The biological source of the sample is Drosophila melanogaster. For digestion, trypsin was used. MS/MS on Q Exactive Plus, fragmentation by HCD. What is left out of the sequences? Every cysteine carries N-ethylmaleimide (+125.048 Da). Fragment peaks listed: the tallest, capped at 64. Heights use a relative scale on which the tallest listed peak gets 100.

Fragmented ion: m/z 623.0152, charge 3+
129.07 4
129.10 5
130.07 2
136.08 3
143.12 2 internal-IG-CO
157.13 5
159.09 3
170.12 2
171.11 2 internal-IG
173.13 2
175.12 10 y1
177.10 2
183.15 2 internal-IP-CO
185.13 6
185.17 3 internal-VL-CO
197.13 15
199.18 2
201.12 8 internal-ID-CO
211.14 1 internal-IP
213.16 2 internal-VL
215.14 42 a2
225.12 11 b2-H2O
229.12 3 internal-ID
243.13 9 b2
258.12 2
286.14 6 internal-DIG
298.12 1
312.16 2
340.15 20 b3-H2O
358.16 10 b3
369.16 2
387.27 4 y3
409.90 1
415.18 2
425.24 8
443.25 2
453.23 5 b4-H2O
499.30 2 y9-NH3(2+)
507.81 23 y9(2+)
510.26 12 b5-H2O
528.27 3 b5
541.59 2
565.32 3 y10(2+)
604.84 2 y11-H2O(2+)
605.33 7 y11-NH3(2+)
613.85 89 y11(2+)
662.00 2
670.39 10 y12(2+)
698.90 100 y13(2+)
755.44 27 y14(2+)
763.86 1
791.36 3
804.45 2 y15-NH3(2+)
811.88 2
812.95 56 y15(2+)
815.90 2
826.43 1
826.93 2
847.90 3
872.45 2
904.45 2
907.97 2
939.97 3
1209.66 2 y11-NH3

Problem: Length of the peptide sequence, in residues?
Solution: 17 residues in total.

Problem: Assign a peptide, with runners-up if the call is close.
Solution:
- EIDIGIPDATGRLEVLR | very strong

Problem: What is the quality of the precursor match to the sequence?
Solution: From the calculated m/z, 623.0143, an error of +1.4 ppm follows.

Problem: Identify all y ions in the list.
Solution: y1, y3, y9, y10, y11, y12, y13, y14 and y15.

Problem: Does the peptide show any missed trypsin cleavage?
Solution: Yes, 1; the enzyme did not cut after R12.